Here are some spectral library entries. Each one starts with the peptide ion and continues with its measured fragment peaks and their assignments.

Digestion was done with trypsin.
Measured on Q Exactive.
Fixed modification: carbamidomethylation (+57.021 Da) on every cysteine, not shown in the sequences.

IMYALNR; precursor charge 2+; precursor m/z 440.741
104.053: 12.77 M immonium; 110.072: 5.62; 112.087: 4.73 R-17 immonium; 115.087: 2.91; 120.081: 14.56;
124.113: 14.18; 129.103: 10.91; 130.066: 6.65; 130.087: 9.85; 136.076: 34.79 Y immonium;
147.113: 9.81; 157.072: 3.57; 157.134: 13.26 internal AL-28; 158.093: 7.94 y1-17; 169.134: 97.80;
172.116: 4.80; 175.119: 26.20 y1; 185.129: 3.68 internal AL; 207.114: 7.39 internal YA-28; 217.138: 57.42 a2;
228.135: 4.04 internal LN; 235.108: 15.91 internal YA; 243.077: 4.67; 244.166: 3.26; 245.132: 8.04 b2;
255.109: 5.92; 267.117: 11.68 internal MY-28; 272.136: 22.14 y2-17; 289.163: 2.91 y2; 295.111: 4.67 internal MY;
325.695: 3.43; 366.148: 7.35 internal MYA; 368.194: 4.73; 385.220: 9.15 y3-17; 402.247: 10.83 y3;
456.256: 2.89 y4-17; 473.285: 30.59 y4; 619.320: 8.41 y5-17; 636.348: 100.00 y5; 767.390: 32.81 y6
Certainty: 99%

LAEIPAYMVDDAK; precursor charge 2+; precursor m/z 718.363
102.056: 12.27 E immonium; 129.066: 1.87; 129.103: 11.48 y1-18; 130.086: 2.94 y1-17; 136.076: 9.23 Y immonium;
141.103: 10.85 internal PA-28; 147.113: 6.63 y1; 157.134: 45.43 a2; 169.098: 23.60 internal PA; 185.129: 100.00 b2;
197.129: 11.84; 201.088: 12.08 internal AE; 203.122: 2.72; 215.140: 7.86 internal EI-28; 218.151: 11.58 y2;
235.108: 2.45 internal AY; 243.135: 3.73 internal EI; 267.117: 4.59 internal YM-28; 286.177: 8.80 a3; 295.112: 6.43 internal YM;
314.172: 66.60 b3; 330.128: 3.75 internal VDD; 332.162: 38.18 internal PAY; 333.171: 3.20; 387.203: 2.72;
399.261: 3.09; 435.207: 10.06; 448.204: 12.52 y4; 461.172: 1.58 internal MVDD; 463.202: 20.09 internal PAYM;
509.208: 1.69 internal YMVD; 547.275: 13.59 y5; 562.274: 7.03 internal PAYMV; 677.297: 6.47 internal PAYMVD; 678.311: 10.42 y6;
792.320: 6.60; 841.384: 10.58 y7; 842.376: 4.85; 912.409: 6.63 y8; 1009.466: 58.84 y9
Certainty: 99%

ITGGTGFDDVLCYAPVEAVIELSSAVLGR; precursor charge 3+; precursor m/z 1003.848
116.071: 7.26; 120.081: 20.61 F immonium; 133.043: 19.17 C(cam) immonium; 136.076: 99.37 Y immonium; 169.134: 70.75;
175.119: 28.27 y1; 185.165: 7.88; 197.128: 58.98 b2-18; 215.116: 8.17 y2-17; 215.138: 9.77 b2;
232.140: 38.92 y2; 243.134: 13.76 internal IE; 326.172: 94.78 internal PVE; 345.224: 20.70 y3; 397.209: 68.16 internal APVE;
444.292: 21.03 y4; 444.540: 8.14; 496.273: 12.41 internal PVEAV; 515.328: 13.68 y5; 602.362: 42.02 y6;
689.395: 100.00 y7; 700.313: 6.82; 802.480: 54.44 y8; 833.355: 7.07; 931.523: 96.73 y9;
945.434: 7.42 b10-18; 963.448: 11.55 b10; 1044.604: 73.97 y10; 1046.606: 11.21; 1076.521: 7.47 b11;
1143.664: 36.69 y11; 1214.703: 18.21 y12; 1215.721: 7.35; 1218.540: 8.00 b12-18; 1343.739: 32.59 y13;
1470.638: 23.71 b14; 1471.654: 29.86 b14 13C; 1511.802: 6.69; 1539.849: 34.35 y15; 1540.870: 40.16
Certainty: 99%